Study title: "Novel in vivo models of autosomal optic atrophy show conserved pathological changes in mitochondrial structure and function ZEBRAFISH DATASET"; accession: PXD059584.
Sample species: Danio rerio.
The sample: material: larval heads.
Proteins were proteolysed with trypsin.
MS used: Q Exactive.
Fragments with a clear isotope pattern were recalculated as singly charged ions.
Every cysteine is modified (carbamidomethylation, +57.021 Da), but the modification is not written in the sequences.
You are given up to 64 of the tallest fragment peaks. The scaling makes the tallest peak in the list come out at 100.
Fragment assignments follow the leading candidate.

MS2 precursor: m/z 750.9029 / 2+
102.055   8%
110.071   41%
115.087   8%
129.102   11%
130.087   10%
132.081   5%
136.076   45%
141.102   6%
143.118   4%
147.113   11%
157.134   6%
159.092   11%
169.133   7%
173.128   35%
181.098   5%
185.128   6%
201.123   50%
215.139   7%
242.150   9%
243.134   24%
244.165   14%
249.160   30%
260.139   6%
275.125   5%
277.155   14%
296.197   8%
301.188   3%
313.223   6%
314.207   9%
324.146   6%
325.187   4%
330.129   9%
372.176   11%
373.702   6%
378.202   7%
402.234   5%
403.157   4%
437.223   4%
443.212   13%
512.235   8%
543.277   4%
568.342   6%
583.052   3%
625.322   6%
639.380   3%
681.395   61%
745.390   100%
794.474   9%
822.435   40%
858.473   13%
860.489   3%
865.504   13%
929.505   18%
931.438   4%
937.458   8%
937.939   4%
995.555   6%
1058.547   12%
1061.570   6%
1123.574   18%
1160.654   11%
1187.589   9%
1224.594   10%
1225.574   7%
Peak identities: y1 +K 147.113 | y2 +P 244.165 | y3 +G 301.188 | y4 +T 402.234 | y7 +PM(ox)V 745.390 | y8 +I 858.473 | y9 +A 929.505 | y10 +E 1058.547 | y11 +E 1187.589 | b2 +SI 201.123 | b3 +I 314.207 | y1-H2O 129.102 | y1-NH3 130.087 | y7-CH4SO 681.395 | y8-CH4SO 794.474 | b3-H2O 296.197 | b6-H2O 625.322 | a2 173.128 | internal EEA 330.129 | internal IEE 372.176 | internal IEEA 443.212 | immonium E 102.055
Candidates, best first:
1. SIIEEAIPM(ox)VTGPK, medium
2. SIIEEAIP(ox)MVTGPK, very low
Protein match: Vitellogenin 5 precursor (vtg5, A0A8M1N6R0)
Organism: Danio rerio
Observed mass: 1499.791 Da